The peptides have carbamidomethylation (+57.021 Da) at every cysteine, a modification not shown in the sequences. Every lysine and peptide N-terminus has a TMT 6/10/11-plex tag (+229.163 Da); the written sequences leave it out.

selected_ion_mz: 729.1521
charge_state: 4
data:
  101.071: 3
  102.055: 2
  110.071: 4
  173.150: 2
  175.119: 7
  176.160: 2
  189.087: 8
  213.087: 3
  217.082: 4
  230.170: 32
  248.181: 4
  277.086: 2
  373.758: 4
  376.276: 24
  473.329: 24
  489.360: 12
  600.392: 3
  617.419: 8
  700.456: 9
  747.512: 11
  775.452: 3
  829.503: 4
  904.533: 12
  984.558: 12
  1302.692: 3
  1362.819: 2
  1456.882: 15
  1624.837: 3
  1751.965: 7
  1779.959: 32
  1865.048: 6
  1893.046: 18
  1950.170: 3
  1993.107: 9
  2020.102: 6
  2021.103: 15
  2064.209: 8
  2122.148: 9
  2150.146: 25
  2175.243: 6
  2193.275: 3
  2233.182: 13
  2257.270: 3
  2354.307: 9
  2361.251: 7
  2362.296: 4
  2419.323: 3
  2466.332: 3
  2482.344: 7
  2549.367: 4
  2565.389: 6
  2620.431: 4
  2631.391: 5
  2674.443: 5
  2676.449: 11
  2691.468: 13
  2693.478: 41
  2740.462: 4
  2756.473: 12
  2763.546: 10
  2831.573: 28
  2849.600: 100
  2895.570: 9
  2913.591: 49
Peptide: AMKDEEKMELQEM[Oxidation]QLK
Certainty: low, 50%
Other candidates: AMKDEEKMEIQEM[Oxidation]QLK (low, 50%)
The sequence fits with Ile and with Leu.
Peak identities under the best match:
immonium Q 101.071
immonium E 102.055
cleaved tag 230.170
y(1) 376.276
y(2) 489.360
y(3)-17 600.392
y(3) 617.419
y(4)-64 700.456
y(5)-64 829.503
b(4) 904.533
a(9) 1751.965
b(9) 1779.959
a(10) 1865.048
b(10) 1893.046
a(11) 1993.107
b(11) 2021.103
a(12) 2122.148
b(12) 2150.146
b(13)-64 2233.182
b(14)-64 2361.251
y(14) 2482.344
precursor 2913.591

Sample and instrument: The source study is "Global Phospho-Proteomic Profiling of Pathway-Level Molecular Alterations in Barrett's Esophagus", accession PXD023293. Sampled organism(s): Homo sapiens. Sample details: material: esophageal biopsy; multiplexed: Barrett's esophagus, paired adjacent normal and non-Barrett's control biopsies. The protease here was trypsin. These spectra were measured on Q Exactive HF-X. The software merged each recognised isotope cluster into one peak at charge 1.